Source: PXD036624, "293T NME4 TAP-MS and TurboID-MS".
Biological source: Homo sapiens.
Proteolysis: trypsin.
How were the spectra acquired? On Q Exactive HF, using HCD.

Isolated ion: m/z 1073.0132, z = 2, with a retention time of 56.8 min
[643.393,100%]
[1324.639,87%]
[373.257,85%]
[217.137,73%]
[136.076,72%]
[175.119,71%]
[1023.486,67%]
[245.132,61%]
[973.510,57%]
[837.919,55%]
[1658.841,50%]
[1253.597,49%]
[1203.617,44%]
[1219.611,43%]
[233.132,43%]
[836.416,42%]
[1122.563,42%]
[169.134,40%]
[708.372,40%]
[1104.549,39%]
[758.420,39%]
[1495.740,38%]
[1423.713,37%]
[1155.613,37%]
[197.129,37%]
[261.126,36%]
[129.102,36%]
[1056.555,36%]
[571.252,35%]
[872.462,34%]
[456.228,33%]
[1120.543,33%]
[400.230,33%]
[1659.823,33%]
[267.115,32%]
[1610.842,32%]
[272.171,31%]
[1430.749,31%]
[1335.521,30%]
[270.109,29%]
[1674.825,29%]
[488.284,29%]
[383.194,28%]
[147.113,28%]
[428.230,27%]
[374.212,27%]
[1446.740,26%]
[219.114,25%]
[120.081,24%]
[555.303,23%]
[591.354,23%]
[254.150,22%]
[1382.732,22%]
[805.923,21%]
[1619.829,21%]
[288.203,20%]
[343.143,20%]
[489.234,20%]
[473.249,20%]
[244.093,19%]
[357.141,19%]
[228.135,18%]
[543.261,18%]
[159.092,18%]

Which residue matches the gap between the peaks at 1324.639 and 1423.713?
Gap of 99.074 observed, consistent with residue mass 99.068 for valine (V).

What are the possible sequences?
1) YMSSGPVVAMVWEGYN[Deamidated]VVR, 0.99

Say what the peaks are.
175.12: y1
373.26: y3
488.28: y4
708.37: y6
1023.49: y8
1122.56: y9
1253.60: y10
1324.64: y11
1423.71: y12
1619.83: y14
1104.55: y9-H2O
1658.84: y15-H2O
1659.82: y15-NH3
267.12: a2
254.15: internal GPV
136.08: imm Y
159.09: imm W

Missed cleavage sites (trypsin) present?
Missed sites: 0.

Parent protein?
Nucleoside diphosphate kinase, mitochondrial (NME4, O00746), residues 100 to 118.

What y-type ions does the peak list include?
y1, y3, y4, y6, y8, y9, y10, y11, y12 and y14.